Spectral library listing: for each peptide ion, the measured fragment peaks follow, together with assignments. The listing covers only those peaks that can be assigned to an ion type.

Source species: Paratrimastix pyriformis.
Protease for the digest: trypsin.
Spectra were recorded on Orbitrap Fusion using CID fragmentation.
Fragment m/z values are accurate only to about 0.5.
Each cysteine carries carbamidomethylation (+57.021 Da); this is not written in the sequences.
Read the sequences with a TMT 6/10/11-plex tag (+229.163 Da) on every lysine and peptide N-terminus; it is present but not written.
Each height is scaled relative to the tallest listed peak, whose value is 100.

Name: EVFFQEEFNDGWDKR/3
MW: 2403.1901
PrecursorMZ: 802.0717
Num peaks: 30
266.87 66 y2 2+
331.34 6 a1
359.21 12 b1
376.70 6 b4 2+
430.34 4 a2
445.98 100 y5 2+
458.30 10 b2
532.37 17 y2
605.34 17 b3
606.26 4 b3 isotope
633.97 21 y8 2+
698.50 19 y9 2+
752.38 12 b4
753.52 7 b4 isotope
763.12 7 y10 2+
796.37 4 p-H2O 3+
880.41 10 b5
881.49 5 b5 isotope
890.44 9 y5
900.91 11 y12 2+
974.40 20 y13 2+
1009.55 9 b6
1023.46 6 y14 2+
1115.57 16 b14 2+
1138.63 11 b7
1139.64 8 b7 isotope
1514.82 25 b10
1515.75 28 b10 isotope
1872.98 15 b13
1873.97 19 b13 isotope
Certainty: 0.99

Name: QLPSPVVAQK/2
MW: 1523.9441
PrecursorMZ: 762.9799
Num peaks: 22
330.28 9 a1
358.28 40 b1
359.12 2 b1 isotope
376.31 7 y1
443.34 10 a2
471.29 41 b2
472.40 2 b2 isotope
504.33 6 y2
575.35 15 y3
584.29 3 y9 2+
627.41 2 a4
655.37 8 b4
674.37 9 y4
754.30 13 p-H2O 2+
851.63 6 b6
870.58 15 y6
950.71 9 b7
957.51 4 y7
958.49 1 y7 isotope
1021.71 5 b8
1054.82 100 y8
1167.96 19 y9
Certainty: 0.99

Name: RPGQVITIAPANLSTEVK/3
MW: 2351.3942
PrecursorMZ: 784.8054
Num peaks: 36
376.32 19 y1
377.21 5 y1 isotope
386.35 6 b1
440.73 6 b6 2+
475.37 28 y2
476.39 5 y2 isotope
491.25 15 b7 2+
548.03 40 b8 2+
583.55 100 b9 2+
594.51 23 y9 2+
604.30 16 y3
605.30 5 y3 isotope
630.11 9 y10 2+
632.09 4 b10 2+
667.75 18 b11 2+
705.36 27 y4
706.42 10 y4 isotope
724.75 77 b12 2+
767.33 17 b5
774.48 4 y5-H2O
792.43 27 y5
824.82 35 b14 2+
875.11 7 b15 2+
880.55 5 b6
905.52 10 y6
939.69 31 b16 2+
1019.65 8 y7
1020.68 4 y7 isotope
1094.68 6 b8
1095.67 6 b8 isotope
1165.76 24 b9
1166.76 21 b9 isotope
1187.75 31 y9
1188.81 23 y9 isotope
1258.71 5 y10
1259.79 5 y10 isotope
Certainty: 0.99